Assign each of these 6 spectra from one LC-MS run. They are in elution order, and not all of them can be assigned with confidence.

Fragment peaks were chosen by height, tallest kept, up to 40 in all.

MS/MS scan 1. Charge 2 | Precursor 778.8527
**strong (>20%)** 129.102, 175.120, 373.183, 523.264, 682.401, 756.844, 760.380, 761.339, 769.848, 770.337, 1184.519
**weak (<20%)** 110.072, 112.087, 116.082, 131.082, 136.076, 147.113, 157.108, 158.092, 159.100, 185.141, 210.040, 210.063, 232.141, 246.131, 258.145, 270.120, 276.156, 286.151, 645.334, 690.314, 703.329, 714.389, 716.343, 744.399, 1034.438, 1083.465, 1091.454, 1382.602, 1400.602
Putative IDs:
- RTDTSEQSEGYQR, probability 99%
Calculated mass: 1555.6863 Da; Share of listed intensity explained: 57%; Measured neutral mass: 1555.691 Da
Annotated peaks: 175.120 = y1 +R; 523.264 = y4 +GYQ; 1083.465 = y9; 1184.519 = y10 +T; 1400.602 = y12 +TD; 373.183 = b3 +RTD; 690.314 = b6 +TSE; 1034.438 = b9 +QSE; 1091.454 = b10 +G; 1382.602 = b12 +YQ; 157.108 = y1-H2O; 158.092 = y1-NH3; 286.151 = y2-NH3; 769.848 = precursor-H2O++; 770.337 = precursor-NH3++; 112.087 = R-NH3 immonium; 136.076 = Y immonium

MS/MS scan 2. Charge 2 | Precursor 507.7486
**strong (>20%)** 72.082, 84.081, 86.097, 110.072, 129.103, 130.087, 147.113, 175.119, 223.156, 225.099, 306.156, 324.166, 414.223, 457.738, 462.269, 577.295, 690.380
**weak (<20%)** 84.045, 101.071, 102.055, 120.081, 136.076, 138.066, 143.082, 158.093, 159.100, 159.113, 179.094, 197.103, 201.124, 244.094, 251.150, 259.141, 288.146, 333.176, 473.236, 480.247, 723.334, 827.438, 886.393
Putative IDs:
- KYDQFGEK, probability 90%
Calculated mass: 1013.4818 Da; Share of listed intensity explained: 31%; Measured neutral mass: 1013.483 Da
Annotated peaks: 147.113 = y1 +K; 333.176 = y3 +GE; 480.247 = y4 +F; 723.334 = y6 +DQ; 886.393 = y7 +Y; 129.103 = y1-H2O; 130.087 = y1-NH3; 84.045 = E-H2O immonium; 84.081 = K-NH3 immonium; 101.071 = Q immonium; 102.055 = E immonium; 120.081 = F immonium; 136.076 = Y immonium

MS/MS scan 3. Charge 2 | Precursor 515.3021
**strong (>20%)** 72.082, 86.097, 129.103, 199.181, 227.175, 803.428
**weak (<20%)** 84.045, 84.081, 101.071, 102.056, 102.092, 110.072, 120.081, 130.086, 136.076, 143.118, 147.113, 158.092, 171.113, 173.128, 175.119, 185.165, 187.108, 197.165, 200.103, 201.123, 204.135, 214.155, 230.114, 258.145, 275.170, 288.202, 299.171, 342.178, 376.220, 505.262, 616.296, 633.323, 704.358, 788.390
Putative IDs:
- LLVAQETQK, probability 99%
Calculated mass: 1028.5866 Da; Share of listed intensity explained: 82%; Measured neutral mass: 1028.590 Da
Annotated peaks: 147.113 = y1 +K; 275.170 = y2 +Q; 376.220 = y3 +T; 505.262 = y4 +E; 633.323 = y5 +Q; 704.358 = y6 +A; 803.428 = y7 +V; 227.175 = b2 +LL; 129.103 = y1-H2O; 130.086 = y1-NH3; 258.145 = y2-NH3; 616.296 = y5-NH3; 199.181 = a2; 143.118 = int(VA-CO); 171.113 = int(VA); 200.103 = int(AQ); 230.114 = int(TQ); 299.171 = int(VAQ); 72.082 = V immonium; 84.045 = E-H2O immonium; 84.081 = K-NH3 immonium; 86.097 = L/I immonium; 101.071 = Q immonium; 102.056 = E immonium

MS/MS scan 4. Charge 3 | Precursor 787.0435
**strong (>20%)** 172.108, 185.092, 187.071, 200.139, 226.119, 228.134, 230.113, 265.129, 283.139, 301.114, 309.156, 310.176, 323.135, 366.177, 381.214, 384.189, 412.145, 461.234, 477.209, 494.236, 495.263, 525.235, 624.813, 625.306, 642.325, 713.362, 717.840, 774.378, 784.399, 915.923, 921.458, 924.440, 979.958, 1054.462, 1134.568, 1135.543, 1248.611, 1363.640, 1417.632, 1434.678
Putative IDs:
- GPQTQGENIADNGGVHAAFNAYK, probability 99%
Calculated mass: 2358.0989 Da; Share of listed intensity explained: 84%; Measured neutral mass: 2358.109 Da
Annotated peaks: 310.176 = y2 +YK; 381.214 = y3 +A; 495.263 = y4 +N; 642.325 = y5 +F; 713.362 = y6 +A; 784.399 = y7 +A; 921.458 = y8 +H; 461.234 = y8++; 1134.568 = y11 +GGV; 1248.611 = y12 +N; 624.813 = y12++; 1363.640 = y13 +D; 1434.678 = y14 +A; 717.840 = y14++; 774.378 = y15++ +I; 924.440 = y18++ +GEN; 283.139 = b3 +GPQ; 384.189 = b4 +T; 625.306 = y5-NH3; 915.923 = y18-NH3++; 979.958 = y19-NH3++; 265.129 = b3-H2O; 366.177 = b4-H2O; 494.236 = b5-H2O; 187.071 = int(GE); 200.139 = int(NI-CO); 226.119 = int(PQ); 228.134 = int(NI); 230.113 = int(QT); 301.114 = int(GEN)

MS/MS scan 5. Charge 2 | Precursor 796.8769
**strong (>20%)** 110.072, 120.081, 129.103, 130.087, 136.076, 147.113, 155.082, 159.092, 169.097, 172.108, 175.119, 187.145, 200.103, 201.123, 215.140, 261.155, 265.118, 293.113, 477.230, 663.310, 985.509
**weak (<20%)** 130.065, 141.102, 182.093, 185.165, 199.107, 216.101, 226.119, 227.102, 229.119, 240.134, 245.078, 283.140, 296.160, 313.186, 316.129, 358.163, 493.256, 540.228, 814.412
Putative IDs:
- QALEDMIQWSENK via the M+1 peak, probability 80%
Measured neutral mass: 1591.739 Da (M+1 peak)
Annotated peaks: 147.113 = y1 +K; 261.155 = y2 +N; 477.230 = y4 +SE; 663.310 = y5 +W; 200.103 = b2 +QA; 313.186 = b3 +L; 129.103 = y1-H2O; 130.087 = y1-NH3; 182.093 = b2-H2O; 296.160 = b3-NH3; 540.228 = b5-NH3; 172.108 = a2; 358.163 = int(LED); 159.092 = W immonium

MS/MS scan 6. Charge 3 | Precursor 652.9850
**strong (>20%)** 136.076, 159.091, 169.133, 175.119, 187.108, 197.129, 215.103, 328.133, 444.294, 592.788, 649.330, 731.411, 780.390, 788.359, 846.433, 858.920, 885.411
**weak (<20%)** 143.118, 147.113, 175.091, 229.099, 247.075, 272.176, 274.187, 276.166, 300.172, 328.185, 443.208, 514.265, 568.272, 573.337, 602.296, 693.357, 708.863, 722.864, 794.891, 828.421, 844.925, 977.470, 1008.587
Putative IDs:
- DVLWISEQTPGYYETR, probability 99%
Calculated mass: 1955.9265 Da; Share of listed intensity explained: 31%; Measured neutral mass: 1955.933 Da
Annotated peaks: 175.119 = y1 +R; 276.166 = y2 +T; 568.272 = y4 +YE; 788.359 = y6 +GY; 885.411 = y7 +P; 443.208 = y7++; 215.103 = b2 +DV; 328.185 = b3 +L; 514.265 = b4 +W; 187.108 = a2; 136.076 = Y immonium; 159.091 = W immonium

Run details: The study's record names Caenorhabditis elegans and Homo sapiens. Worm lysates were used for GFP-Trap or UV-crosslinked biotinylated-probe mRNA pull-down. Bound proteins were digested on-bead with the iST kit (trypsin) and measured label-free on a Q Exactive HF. Proteins were cut into peptides with trypsin. Instrument = Q Exactive HF; fragmentation = HCD.